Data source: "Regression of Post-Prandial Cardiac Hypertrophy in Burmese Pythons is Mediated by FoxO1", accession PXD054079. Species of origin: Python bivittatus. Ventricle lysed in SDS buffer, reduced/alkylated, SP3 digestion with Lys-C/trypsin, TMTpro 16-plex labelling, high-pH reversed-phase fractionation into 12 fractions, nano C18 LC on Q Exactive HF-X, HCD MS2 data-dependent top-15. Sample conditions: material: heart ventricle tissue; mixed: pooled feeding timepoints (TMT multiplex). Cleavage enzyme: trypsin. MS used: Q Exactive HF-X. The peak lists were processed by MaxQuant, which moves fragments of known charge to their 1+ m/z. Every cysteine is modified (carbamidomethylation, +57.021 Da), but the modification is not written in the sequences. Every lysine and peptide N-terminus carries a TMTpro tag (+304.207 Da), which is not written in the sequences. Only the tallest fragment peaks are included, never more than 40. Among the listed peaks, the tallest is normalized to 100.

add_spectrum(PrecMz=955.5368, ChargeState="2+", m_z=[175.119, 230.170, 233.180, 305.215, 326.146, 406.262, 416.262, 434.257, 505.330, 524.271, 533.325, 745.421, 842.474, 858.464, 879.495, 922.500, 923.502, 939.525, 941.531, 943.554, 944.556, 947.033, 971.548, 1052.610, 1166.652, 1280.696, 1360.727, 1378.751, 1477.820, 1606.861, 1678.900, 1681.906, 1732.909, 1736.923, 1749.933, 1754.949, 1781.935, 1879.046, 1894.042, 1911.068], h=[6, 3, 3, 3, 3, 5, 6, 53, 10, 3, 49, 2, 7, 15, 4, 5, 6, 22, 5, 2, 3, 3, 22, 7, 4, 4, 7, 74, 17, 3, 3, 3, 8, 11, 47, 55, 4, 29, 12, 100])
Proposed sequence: EVPNNLPPSLEQLR [high]
Modifications: only the fixed ones | Formula: C78[13C]7H141N21[15N]2O26 | Mass error: -0.2 ppm | Cleavages seen: 10 of 13 | Taxon: Python bivittatus | Order not fixed by the main ion series: S9-E11, Q12-L13
Annotation:
mz,ion
175.119,y1
305.215,whole tag
326.146,int. PNN
406.262,a1
416.262,y3
434.257,b1
505.330,a2
524.271,int. PPSLE
533.325,b2
745.421,y6
842.474,y7
858.464,b5
922.500,y8-NH3
939.525,y8
943.554,a6
971.548,b6
1052.610,y9
1166.652,y10
1280.696,y11
1360.727,y12-NH3